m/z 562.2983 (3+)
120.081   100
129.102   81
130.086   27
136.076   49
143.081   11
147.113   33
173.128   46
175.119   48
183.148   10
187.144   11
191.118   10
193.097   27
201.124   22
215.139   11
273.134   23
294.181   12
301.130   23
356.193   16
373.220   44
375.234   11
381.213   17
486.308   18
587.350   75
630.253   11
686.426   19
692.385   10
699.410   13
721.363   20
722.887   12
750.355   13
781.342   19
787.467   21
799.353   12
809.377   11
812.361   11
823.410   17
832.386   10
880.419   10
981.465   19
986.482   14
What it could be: {"GVETHSSTVTVTLPTR": "fairly confident"}
Chemical formula: C71H121N21O26
Calculated monoisotopic mass: 1683.8792 Da
Precursor mass error: -3.6 ppm
Explained intensity: 50%
Backbone bonds with an ion: 7 of 15
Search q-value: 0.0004
Source protein: VWFD domain-containing protein (DPMN_105036, A0A9D4H8U5)
Species: Dreissena polymorpha
Precursor neutral mass: 1683.873 Da
What each peak is: 129.102: a2, 587.350: y5, 175.119: y1, 173.128: internal-TV-CO, 373.220: y3, 201.124: internal-TV, 787.467: y7, 686.426: y6, 981.465: b10-H2O, 781.342: b8-H2O, 486.308: y4, 356.193: y3-NH3, 799.353: b8, 294.181: y5^2+, 187.144: internal-TL-CO, 215.139: internal-TL, 880.419: b9-H2O

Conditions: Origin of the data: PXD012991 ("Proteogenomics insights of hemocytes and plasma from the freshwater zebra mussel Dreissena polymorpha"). Species of origin: Dreissena polymorpha. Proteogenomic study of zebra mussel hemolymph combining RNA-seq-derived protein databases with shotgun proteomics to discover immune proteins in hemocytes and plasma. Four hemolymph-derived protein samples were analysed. The proteins underwent trypsin digestion. Data acquired on Q Exactive.